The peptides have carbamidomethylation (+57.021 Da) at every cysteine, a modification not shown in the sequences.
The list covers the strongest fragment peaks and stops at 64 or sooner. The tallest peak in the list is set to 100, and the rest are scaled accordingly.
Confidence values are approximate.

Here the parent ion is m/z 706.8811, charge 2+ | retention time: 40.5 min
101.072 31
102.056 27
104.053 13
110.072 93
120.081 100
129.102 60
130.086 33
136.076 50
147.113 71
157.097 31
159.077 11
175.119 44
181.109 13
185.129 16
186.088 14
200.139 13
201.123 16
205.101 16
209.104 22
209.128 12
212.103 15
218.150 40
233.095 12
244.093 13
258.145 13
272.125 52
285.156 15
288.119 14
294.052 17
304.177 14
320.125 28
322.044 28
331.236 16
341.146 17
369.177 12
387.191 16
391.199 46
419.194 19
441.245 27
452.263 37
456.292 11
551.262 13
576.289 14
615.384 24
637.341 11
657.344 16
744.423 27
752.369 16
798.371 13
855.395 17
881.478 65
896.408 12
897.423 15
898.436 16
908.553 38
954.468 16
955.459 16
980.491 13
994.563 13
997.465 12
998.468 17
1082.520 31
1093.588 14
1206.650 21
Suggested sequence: VGDFIHEGVQIAK (0.99)
Mods: none; Calculated mass: 1411.7460 Da; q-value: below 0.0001; Neutral mass: 1411.748 Da; Stretches of unproven order: none
Fragment annotation:
m/z 101.072: Imm-Q
m/z 102.056: Imm-E
m/z 110.072: Imm-H
m/z 120.081: Imm-F
m/z 129.102: a2
m/z 130.086: y1-NH3
m/z 147.113: y1
m/z 157.097: b2
m/z 185.129: IA internal
m/z 200.139: y2-H2O
m/z 201.123: y2-NH3
m/z 218.150: y2
m/z 272.125: b3
m/z 285.156: GVQ internal
m/z 320.125: GDF internal
m/z 331.236: y3
m/z 391.199: a4
m/z 419.194: b4
m/z 441.245: y8(2+)
m/z 615.384: y6
m/z 657.344: y12(2+)
m/z 744.423: y7
m/z 798.371: b7
m/z 855.395: b8
m/z 881.478: y8
m/z 954.468: b9
m/z 994.563: y9
m/z 1082.520: b10

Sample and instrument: Proteolytic enzyme: trypsin. Ion dissociation was performed by HCD.